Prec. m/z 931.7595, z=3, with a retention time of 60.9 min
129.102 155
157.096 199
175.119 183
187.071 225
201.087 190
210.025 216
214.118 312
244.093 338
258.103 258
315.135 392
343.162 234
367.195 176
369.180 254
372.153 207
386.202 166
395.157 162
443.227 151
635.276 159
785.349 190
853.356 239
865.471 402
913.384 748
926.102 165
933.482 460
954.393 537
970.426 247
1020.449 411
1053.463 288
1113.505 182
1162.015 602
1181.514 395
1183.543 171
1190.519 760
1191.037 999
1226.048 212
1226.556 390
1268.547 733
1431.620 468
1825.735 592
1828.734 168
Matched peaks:
  175.12 y1
  635.28 y4
  853.36 y6
  954.39 y7
  1053.46 y8
  1181.51 y10
  1268.55 y11
  1431.62 y12
  1825.74 y15
  913.38 y15^2
  1020.45 y17^2
  1113.51 y19^2
  1162.02 y20^2
  1190.52 y21^2
  1226.05 y22^2
  157.10 b2
  214.12 b3
  343.16 b4
  129.10 a2
  187.07 int(GE)
  201.09 int(EA)
  244.09 int(GGE)
  1226.56 y22^2 iso1
Ranked matches:
1. VGGEAGPSVTLPC[+57.0215]HYSGAVTSMC[+57.0215]WNR	almost certain
Mods: carbamidomethylation on C13 and carbamidomethylation on C23 | Elemental formula: C118H181N35O38S3 | Precursor error: +3.5 ppm | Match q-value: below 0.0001 | Protein match: Hepatitis A virus cellular receptor 1 (HAVCR1, Q96D42) | Location: 24-49 | Protein's organism: Homo sapiens | Order taken from the database: V1-G2, S8-V9, T10-L11, P12-H14, G17-A18, S21-M22, C23-N25

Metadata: Material from Homo sapiens was analysed. The proteins were cleaved with trypsin. Instrument = Orbitrap Eclipse; fragmentation = HCD.